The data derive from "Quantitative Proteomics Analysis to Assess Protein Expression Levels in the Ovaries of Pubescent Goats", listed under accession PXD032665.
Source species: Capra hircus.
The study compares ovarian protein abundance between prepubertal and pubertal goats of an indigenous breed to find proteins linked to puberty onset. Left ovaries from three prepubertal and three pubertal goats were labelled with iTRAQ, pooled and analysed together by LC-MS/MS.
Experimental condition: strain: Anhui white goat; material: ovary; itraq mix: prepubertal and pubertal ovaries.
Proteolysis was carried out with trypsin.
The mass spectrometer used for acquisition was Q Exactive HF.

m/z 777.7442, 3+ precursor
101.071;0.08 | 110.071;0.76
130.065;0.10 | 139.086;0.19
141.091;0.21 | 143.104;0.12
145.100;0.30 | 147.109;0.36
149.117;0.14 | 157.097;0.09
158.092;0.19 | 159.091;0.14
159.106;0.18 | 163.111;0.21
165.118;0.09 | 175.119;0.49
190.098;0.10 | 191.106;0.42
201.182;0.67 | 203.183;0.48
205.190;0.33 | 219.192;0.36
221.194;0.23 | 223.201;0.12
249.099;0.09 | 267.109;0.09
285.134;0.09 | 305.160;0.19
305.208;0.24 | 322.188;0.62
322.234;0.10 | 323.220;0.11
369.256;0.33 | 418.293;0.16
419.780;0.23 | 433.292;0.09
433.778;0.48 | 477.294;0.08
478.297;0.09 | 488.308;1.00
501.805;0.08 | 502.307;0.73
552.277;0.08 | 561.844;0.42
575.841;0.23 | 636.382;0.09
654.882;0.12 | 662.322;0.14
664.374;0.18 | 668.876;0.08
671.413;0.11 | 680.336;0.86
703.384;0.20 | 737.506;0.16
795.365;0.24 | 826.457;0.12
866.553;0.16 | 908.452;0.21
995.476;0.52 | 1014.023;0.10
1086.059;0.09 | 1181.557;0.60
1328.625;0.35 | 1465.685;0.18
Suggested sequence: [+304.2054]-K[+304.2054]EHFWSIDQTEFR
Reliability: 0.99
Competing matches: none
PTMs: an iTRAQ 8-plex tag on the N-terminus and an iTRAQ 8-plex tag on K1; Precursor error: -6.9 ppm; Matched intensity: 51%; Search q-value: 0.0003; Precursor neutral mass: 2330.211 Da
Labelled peaks:
* 101.071 = immonium Q
* 110.071 = immonium H
* 158.092 = y1-NH3
* 159.091 = immonium W
* 175.119 = y1
* 249.099 = internal EH-H2O
* 267.109 = internal EH
* 285.134 = internal HF
* 305.160 = y2-NH3
* 322.188 = y2
* 369.256 = b1^2
* 433.778 = b2^2
* 502.307 = b3^2
* 552.277 = y4
* 575.841 = b4^2
* 662.322 = y5-H2O
* 668.876 = b5^2
* 680.336 = y5
* 703.384 = b6-H2O^2
* 737.506 = b1
* 795.365 = y6
* 826.457 = b8^2
* 866.553 = b2
* 908.452 = y7
* 995.476 = y8
* 1181.557 = y9
* 1328.625 = y10
* 1465.685 = y11